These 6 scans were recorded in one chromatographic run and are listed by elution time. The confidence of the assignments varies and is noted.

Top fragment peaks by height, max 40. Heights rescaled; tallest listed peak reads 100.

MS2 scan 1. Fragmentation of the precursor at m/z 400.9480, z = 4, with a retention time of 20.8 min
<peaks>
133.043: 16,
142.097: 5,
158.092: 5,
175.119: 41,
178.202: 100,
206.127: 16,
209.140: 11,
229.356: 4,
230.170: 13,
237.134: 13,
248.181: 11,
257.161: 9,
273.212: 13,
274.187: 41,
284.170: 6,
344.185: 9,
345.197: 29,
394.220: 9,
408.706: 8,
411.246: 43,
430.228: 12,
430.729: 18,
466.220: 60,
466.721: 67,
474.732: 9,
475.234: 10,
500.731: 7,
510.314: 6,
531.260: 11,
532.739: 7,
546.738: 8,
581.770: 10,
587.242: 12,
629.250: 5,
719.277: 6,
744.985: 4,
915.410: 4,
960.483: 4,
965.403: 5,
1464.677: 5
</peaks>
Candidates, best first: {"[TMT6plex]-N[Deamidated]GEREDC[Carbamidomethyl]VHVR": "99%"}
Peak annotations:
175.119 y1
274.187 y2
411.246 y3
206.127 y3++
510.314 y4
345.197 b1
531.260 b3
344.185 b4++
408.706 b5++
466.220 b6++
158.092 y1-NH3
257.161 y2-NH3
394.220 y3-NH3
209.140 int(VH-CO)
237.134 int(VH)
133.043 imm C(cam)
230.170 cleaved tag
466.721 b6++ isotope

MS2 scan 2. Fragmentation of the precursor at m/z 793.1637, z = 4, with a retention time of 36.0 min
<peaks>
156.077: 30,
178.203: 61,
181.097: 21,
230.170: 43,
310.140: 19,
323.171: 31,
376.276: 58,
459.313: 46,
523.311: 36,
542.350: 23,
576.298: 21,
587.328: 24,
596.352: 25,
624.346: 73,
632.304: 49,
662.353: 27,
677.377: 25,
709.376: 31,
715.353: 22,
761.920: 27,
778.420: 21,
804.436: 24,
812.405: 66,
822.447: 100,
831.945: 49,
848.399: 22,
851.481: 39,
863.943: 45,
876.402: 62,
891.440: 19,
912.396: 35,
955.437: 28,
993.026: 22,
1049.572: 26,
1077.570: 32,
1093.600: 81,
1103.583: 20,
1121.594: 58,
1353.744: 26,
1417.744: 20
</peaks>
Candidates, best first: {"RPTTPAPTPTTPPQPPDPSK[TMT6plex]PPPGPM[Oxidation]QH": "70%", "RPTTPAPTPTTPPQPPDPSK[TMT6plex]PPP[Oxidation]GPMQH": "15%"}
Peak annotations under the best match:
156.077 y1
876.402 y8
1417.744 y11
709.376 y11++
863.943 y14++
576.298 y14+++
624.346 b6
822.447 b8
1121.594 b11
715.353 y7-CH4SO
812.405 y8-CH4SO
1353.744 y11-CH4SO
677.377 y11-CH4SO++
831.945 y14-CH4SO++
804.436 b8-H2O
1103.583 b11-H2O
596.352 a6
1093.600 a11
310.140 int(PPD)
323.171 int(PPQ)
542.350 int(PSK[TMT6plex])
632.304 int(PPQPPD)
851.481 int(PPDPSK[TMT6plex])
230.170 cleaved tag

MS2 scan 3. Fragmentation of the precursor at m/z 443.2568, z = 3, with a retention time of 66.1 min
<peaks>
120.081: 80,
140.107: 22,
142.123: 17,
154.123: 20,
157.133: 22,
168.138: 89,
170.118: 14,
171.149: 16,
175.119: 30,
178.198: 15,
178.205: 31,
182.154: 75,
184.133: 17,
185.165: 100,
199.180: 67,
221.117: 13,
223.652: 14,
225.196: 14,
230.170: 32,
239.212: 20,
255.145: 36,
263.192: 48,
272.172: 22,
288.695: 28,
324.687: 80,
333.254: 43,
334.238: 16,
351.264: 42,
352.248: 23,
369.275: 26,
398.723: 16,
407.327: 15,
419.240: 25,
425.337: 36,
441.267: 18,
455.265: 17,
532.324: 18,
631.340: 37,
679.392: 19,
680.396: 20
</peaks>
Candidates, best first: {"[TMT6plex]-RFDFLFPR via the M+1 peak": "99%"}
Peak annotations:
175.119 y1
272.172 y2
419.240 y3
532.324 y4
679.392 y5
324.687 b3++
255.145 y2-NH3
631.340 b3-NH3
120.081 imm F
230.170 cleaved tag
680.396 y5 isotope

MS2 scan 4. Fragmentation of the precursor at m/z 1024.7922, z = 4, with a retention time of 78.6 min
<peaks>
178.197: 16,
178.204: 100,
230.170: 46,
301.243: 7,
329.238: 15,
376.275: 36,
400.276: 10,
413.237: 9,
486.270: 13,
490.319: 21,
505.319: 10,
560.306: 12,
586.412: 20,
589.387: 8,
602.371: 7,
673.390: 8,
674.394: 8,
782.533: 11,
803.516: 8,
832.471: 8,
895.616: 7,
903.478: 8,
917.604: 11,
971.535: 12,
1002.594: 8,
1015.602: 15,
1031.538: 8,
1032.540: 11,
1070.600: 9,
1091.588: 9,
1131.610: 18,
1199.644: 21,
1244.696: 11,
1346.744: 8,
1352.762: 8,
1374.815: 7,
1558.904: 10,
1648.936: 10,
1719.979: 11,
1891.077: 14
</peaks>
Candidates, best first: {"[TMT6plex]-LHMVNFVEPVGLNYSM[Oxidation]FIPTLLNQGTTAQQEK[TMT6plex] via the M+2 peak": "25%", "[TMT6plex]-LHMVNFVEPVGLN[Deamidated]YSM[Oxidation]FIPTLLNQGTTAQQEK[TMT6plex] via the M+1 peak": "15%", "[TMT6plex]-LHMVNFVEPVGLNYSM[Oxidation]FIPTLLN[Deamidated]QGTTAQQEK[TMT6plex] via the M+1 peak": "10%"}
Peak annotations under the best match:
376.275 y1
505.319 y2
832.471 y5
1091.588 y8
971.535 b6
486.270 b6++
1070.600 b7
1199.644 b8
230.170 cleaved tag

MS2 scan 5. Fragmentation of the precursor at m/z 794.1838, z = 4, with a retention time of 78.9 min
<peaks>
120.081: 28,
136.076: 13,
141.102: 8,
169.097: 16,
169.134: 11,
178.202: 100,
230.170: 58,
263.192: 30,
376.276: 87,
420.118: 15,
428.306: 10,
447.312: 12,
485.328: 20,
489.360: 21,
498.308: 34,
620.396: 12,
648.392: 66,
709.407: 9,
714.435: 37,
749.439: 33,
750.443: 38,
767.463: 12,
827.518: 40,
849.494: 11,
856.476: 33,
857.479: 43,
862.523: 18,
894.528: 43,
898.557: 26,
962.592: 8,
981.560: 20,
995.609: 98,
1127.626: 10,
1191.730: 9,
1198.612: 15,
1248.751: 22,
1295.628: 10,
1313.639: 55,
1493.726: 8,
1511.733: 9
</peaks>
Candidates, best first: {"[TMT6plex]-VVGYFVSGC[Carbamidomethyl]DPTIMGIGPVPAIN[Ammonia-loss]GALK[TMT6plex]": "70%"}
Peak annotations:
376.276 y1
489.360 y2
714.435 y5
827.518 y6
898.557 y7
995.609 y8
498.308 y8++
1191.730 y10
1248.751 y11
428.306 b2
485.328 b3
648.392 b4
894.528 b6
981.560 b7
1198.612 b9
1313.639 b10
1511.733 b12
1295.628 b10-H2O
1493.726 b12-H2O
620.396 a4
141.102 int(PA-CO)
169.097 int(PA)
420.118 int(SGC[Carbamidomethyl]D)
120.081 imm F
136.076 imm Y
230.170 cleaved tag

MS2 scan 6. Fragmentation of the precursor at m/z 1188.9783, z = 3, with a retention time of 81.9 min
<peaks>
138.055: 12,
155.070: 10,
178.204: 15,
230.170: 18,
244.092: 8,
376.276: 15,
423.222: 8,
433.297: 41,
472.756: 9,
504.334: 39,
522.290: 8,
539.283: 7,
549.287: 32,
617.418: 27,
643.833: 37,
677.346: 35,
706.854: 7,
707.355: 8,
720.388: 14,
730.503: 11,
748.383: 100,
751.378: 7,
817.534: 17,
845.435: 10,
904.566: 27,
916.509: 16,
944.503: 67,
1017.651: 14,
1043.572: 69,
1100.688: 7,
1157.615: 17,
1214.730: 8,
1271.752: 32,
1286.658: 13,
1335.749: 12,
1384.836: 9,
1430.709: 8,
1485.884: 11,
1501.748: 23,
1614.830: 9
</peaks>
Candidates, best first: {"[TMT6plex]-GFDQAPVVNESGAILGMVTLGNM[Oxidation]LSSLLAGK[TMT6plex] via the M+1 peak": "98%"}
Peak annotations:
376.276 y1
433.297 y2
504.334 y3
617.418 y4
730.503 y5
817.534 y6
904.566 y7
1017.651 y8
1335.749 y11
549.287 b3
677.346 b4
748.383 b5
845.435 b6
944.503 b7
1043.572 b8
1157.615 b9
1286.658 b10
1430.709 b12
1501.748 b13
1614.830 b14
1100.688 y9-CH4SO
1214.730 y10-CH4SO
1271.752 y11-CH4SO
1384.836 y12-CH4SO
1485.884 y13-CH4SO
720.388 a5
916.509 a7
244.092 int(DQ)
539.283 int(PVVNE)
230.170 cleaved tag

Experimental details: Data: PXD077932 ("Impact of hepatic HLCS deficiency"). Biological source: Mus musculus. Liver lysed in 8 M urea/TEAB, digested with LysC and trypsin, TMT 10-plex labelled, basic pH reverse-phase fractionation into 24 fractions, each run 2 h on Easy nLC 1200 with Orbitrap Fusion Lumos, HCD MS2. The digest was prepared with trypsin. Recorded with HCD fragmentation (instrument: Orbitrap Fusion Lumos).